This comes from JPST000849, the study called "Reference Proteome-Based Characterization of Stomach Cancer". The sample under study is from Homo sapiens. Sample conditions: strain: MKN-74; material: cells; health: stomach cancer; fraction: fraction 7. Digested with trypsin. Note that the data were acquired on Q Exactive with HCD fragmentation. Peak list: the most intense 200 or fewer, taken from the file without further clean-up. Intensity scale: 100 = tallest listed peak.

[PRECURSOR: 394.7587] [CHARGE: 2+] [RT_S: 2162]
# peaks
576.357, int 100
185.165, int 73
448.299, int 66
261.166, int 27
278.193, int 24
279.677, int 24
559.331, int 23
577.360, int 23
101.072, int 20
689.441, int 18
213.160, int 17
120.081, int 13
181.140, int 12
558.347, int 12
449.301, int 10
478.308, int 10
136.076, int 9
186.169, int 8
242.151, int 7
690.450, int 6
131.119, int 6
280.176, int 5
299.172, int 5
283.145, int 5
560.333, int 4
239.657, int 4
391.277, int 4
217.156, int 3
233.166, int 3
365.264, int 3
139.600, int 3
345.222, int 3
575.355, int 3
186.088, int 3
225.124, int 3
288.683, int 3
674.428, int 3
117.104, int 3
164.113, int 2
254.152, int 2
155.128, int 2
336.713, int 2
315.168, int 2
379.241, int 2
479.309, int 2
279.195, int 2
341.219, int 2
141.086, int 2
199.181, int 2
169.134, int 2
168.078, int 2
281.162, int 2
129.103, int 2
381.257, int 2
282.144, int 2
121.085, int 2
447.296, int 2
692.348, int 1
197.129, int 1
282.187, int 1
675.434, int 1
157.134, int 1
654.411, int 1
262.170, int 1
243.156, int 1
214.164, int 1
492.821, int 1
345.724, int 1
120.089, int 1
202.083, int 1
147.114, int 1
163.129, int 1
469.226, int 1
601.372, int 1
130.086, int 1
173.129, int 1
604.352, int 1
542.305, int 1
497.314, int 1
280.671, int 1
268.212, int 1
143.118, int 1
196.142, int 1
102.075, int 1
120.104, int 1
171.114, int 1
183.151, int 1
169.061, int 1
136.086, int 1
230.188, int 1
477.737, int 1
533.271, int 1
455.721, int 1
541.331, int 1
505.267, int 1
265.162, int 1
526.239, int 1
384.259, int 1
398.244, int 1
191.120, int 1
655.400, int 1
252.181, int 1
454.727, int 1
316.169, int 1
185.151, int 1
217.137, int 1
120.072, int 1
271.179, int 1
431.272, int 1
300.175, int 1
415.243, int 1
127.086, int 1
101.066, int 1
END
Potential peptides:
1. VLQGLPR(+6) (very high, 99%)
Mods: a heavy SILAC label on R7
Error: +2.1 ppm
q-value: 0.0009
Protein: Receptor tyrosine-protein kinase erbB-2 (ERBB2, P04626)
Position in protein: 546-552
Species: Homo sapiens
Precursor neutral mass: 787.503 Da
Order not shown by the fragments: none
Assignments: 101.072 is Imm-Q, 102.075 is Imm-Q M+1, 143.118 is internal GL-CO, 163.129 is y1-H2O, 164.113 is y1-NH3, 171.114 is internal GL, 181.140 is y1, 185.165 is a2, 186.088 is internal QG, 186.169 is a2 M+1, 213.160 is b2, 214.164 is b2 M+1, 242.151 is internal LQ, 243.156 is internal LQ M+1, 261.166 is y2-NH3, 262.170 is y2-NH3 M+1, 278.193 is y2, 279.195 is y2 M+1, 288.683 is y5 2+, 299.172 is internal LQG, 300.175 is internal LQG M+1, 336.713 is y6-NH3 2+, 341.219 is b3, 345.222 is y6 2+, 345.724 is y6 2+ M+1, 391.277 is y3, 398.244 is b4, 431.272 is y4-NH3, 448.299 is y4, 449.301 is y4 M+1, 559.331 is y5-NH3, 560.333 is y5-NH3 M+1, 576.357 is y5, 577.360 is y5 M+1, 689.441 is y6, 690.450 is y6 M+1